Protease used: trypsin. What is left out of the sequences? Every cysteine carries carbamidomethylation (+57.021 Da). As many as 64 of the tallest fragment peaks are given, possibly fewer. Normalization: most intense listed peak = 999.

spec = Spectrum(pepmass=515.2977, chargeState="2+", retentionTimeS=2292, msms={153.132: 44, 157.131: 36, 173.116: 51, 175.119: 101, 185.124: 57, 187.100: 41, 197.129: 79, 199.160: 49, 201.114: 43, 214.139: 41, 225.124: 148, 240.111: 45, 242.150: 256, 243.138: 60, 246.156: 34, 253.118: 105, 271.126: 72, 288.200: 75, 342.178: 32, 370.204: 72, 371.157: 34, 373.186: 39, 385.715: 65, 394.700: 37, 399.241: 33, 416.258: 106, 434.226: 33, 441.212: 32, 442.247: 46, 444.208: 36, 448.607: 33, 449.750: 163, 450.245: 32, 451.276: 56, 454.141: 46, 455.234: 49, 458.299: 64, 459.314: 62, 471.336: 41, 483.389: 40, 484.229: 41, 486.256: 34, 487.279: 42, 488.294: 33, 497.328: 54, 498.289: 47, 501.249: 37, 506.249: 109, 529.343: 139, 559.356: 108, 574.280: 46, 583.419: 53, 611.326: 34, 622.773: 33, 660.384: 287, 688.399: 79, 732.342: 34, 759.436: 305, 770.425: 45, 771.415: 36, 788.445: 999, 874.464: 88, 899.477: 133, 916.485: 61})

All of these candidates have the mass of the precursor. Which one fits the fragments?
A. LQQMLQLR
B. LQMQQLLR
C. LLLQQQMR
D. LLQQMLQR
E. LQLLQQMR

Option A.

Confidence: 0.99
Ion assignments:
* 175.119 = y1
* 225.124 = b2-NH3
* 242.150 = b2
* 288.200 = y2
* 370.204 = b3
* 399.241 = y3-NH3
* 416.258 = y3
* 450.245 = y7-NH3^2
* 484.229 = b4-NH3
* 501.249 = b4
* 529.343 = y4
* 660.384 = y5
* 771.415 = y6-NH3
* 788.445 = y6
* 899.477 = y7-NH3